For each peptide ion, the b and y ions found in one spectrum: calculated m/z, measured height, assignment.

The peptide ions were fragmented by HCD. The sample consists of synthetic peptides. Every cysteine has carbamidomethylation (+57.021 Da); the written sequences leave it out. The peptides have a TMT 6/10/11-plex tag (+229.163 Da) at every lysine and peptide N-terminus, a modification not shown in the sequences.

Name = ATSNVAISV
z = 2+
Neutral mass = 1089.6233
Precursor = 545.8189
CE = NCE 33
m/z, Intensität, Zuordnung
886.520, 200, b7
773.435, 999, b6
702.398, 410, b5
603.330, 549, b4
489.287, 20, b3
402.255, 20, b2
318.202, 30, y3
301.207, 10, b1
205.118, 380, y2
118.086, 50, y1
$$$$

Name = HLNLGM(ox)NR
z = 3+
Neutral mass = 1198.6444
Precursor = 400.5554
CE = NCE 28
m/z, Intensität, Zuordnung
720.346, 110, y6
606.303, 230, y5
594.356, 280, b3
493.219, 509, y4
480.313, 240, b2
436.197, 80, y3
382.734, 60, b5(2+)
367.229, 999, b1
354.224, 90, b4(2+)
303.655, 30, y5(2+)
297.682, 949, b3(2+)
289.162, 80, y2
247.113, 10, y4(2+)
240.660, 70, b2(2+)
184.118, 110, b1(2+)
175.119, 90, y1
$$$$

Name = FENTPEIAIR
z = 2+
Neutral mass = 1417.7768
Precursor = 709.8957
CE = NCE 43
m/z, Intensität, Zuordnung
1131.588, 30, b8
1060.551, 40, b7
1042.553, 50, y9
947.467, 280, b6
913.510, 80, y8
818.425, 10, b5
799.467, 40, y7
721.372, 310, b4
698.420, 150, y6
620.324, 250, b3
601.367, 10, y5
506.281, 250, b2
472.324, 340, y4
377.239, 300, b1
359.240, 120, y3
288.203, 100, y2
175.119, 999, y1
$$$$

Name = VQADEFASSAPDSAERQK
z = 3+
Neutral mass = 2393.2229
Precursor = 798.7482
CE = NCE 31
m/z, Intensität, Zuordnung
1447.690, 222, b12
1235.611, 111, b10
1159.627, 222, y8
1033.503, 222, y17(2+)
969.474, 111, y16(2+)
919.472, 111, b6
876.442, 333, y14(2+)
811.920, 111, y13(2+)
772.404, 333, b5
643.361, 222, b4
580.317, 222, y8(2+)
474.277, 999, y6(2+)
457.297, 111, b2
330.721, 222, y3(2+)
329.239, 222, b1
$$$$

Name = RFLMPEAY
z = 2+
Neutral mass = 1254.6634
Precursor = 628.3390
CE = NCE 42
m/z, Intensität, Zuordnung
1003.560, 539, b6
874.517, 60, b5
777.464, 729, b4
646.424, 589, b3
533.340, 260, b2
502.283, 869, b6(2+)
479.214, 150, y4
437.762, 599, b5(2+)
389.236, 559, b4(2+)
386.271, 390, b1
253.118, 140, y2
182.081, 999, y1
$$$$

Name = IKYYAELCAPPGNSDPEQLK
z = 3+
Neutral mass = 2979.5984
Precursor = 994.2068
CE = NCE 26
m/z, Intensität, Zuordnung
1570.870, 90, b9
1499.833, 20, b8
1410.743, 90, y11
1339.803, 20, b7
1313.690, 70, y10
1226.719, 10, b6
1216.637, 20, y9
1159.616, 10, y8
1069.553, 80, b15(2+)
1045.573, 30, y7
1012.040, 10, b14(2+)
968.524, 30, b13(2+)
958.541, 30, y6
911.502, 10, b12(2+)
843.514, 190, y5
834.465, 50, b10(2+)
785.939, 609, b9(2+)
750.420, 240, b8(2+)
741.393, 80, y12(2+)
705.875, 999, y11(2+)
670.405, 80, b7(2+)
657.349, 20, y10(2+)
617.418, 20, y3
613.863, 70, b6(2+)
549.342, 10, b5(2+)
489.360, 20, y2
422.260, 20, y5(2+)
376.276, 40, y1
$$$$

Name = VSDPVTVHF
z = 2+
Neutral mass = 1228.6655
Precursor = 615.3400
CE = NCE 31
m/z, Intensität, Zuordnung
927.535, 569, b7
828.466, 579, b6
727.419, 280, b5
699.382, 160, y6
628.350, 140, b4
532.801, 110, b8(2+)
531.298, 999, b3
503.261, 60, y4
416.271, 30, b2
402.214, 70, y3
329.239, 80, b1
303.145, 779, y2
$$$$

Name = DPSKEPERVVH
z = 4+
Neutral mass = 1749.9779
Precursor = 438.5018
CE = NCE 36
m/z, Intensität, Zuordnung
865.453, 50, y7
736.410, 350, y6
703.901, 70, y10(2+)
655.375, 90, y9(2+)
639.357, 70, y5
621.343, 140, b7(2+)
611.859, 60, y8(2+)
532.643, 460, b10(3+)
529.282, 40, b3
510.315, 40, y4
508.295, 819, b5(2+)
499.621, 360, b9(3+)
469.603, 569, y10(3+)
466.598, 739, b8(3+)
443.774, 779, b4(2+)
442.250, 70, b2
368.709, 509, y6(2+)
354.214, 20, y3
345.197, 999, b1
255.661, 70, y4(2+)
255.145, 60, y2
156.077, 939, y1
$$$$

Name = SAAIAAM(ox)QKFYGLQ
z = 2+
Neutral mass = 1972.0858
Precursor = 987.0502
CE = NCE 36
m/z, Intensität, Zuordnung
1493.855, 20, b10
1401.740, 30, y10
1330.703, 10, y9
1112.630, 70, y7
989.529, 20, b8
984.572, 110, y6
914.016, 40, b13(2+)
861.470, 30, b7
857.474, 110, b12(2+)
828.953, 70, y13(2+)
747.431, 100, b10(2+)
714.435, 340, b6
673.897, 120, b9(2+)
643.398, 470, b5
627.314, 10, y5
572.361, 649, b4
480.245, 30, y4
459.276, 999, b3
388.239, 470, b2
317.202, 320, b1
260.160, 40, y2
147.076, 100, y1
$$$$